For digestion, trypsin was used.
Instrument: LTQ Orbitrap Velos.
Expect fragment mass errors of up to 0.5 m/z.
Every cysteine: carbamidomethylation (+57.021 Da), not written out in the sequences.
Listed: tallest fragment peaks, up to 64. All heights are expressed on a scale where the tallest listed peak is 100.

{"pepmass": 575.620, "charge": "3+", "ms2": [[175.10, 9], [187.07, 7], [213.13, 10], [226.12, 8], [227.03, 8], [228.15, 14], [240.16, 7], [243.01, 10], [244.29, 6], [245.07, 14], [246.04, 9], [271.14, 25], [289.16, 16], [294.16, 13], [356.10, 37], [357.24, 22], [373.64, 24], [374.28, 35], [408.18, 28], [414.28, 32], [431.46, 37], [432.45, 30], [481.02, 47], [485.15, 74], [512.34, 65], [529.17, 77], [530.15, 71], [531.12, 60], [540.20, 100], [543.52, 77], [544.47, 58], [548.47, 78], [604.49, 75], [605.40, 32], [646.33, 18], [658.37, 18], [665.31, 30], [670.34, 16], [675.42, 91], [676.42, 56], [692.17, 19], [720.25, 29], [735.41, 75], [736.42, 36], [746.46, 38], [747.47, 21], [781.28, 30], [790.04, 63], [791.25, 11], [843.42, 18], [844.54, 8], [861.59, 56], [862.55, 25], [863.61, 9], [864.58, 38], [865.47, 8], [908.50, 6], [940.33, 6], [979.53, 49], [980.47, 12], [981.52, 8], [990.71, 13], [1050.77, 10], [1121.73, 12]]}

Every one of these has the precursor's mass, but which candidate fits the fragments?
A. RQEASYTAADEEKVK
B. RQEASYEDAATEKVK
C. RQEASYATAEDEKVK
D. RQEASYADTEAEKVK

B, i.e. RQEASYEDAATEKVK. A count of matched b and y ions gives 10 for A, 20 for B, 10 for C and 9 for D.

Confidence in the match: very high, 99%
Matched peaks: 228.15 is y2-18; 373.64 is y7^2; 374.28 is y3; 414.28 is b3; 431.46 is y8^2; 485.15 is b4; 604.49 is y5; 605.40 is y5+i; 658.37 is y6-17; 675.42 is y6; 735.41 is b6; 736.42 is b6+i; 746.46 is y7; 747.47 is y7+i; 790.04 is b14^2; 861.59 is y8; 862.55 is y8+i; 864.58 is b7; 865.47 is b7+i; 979.53 is b8; 980.47 is b8+i; 990.71 is y9; 1121.73 is b10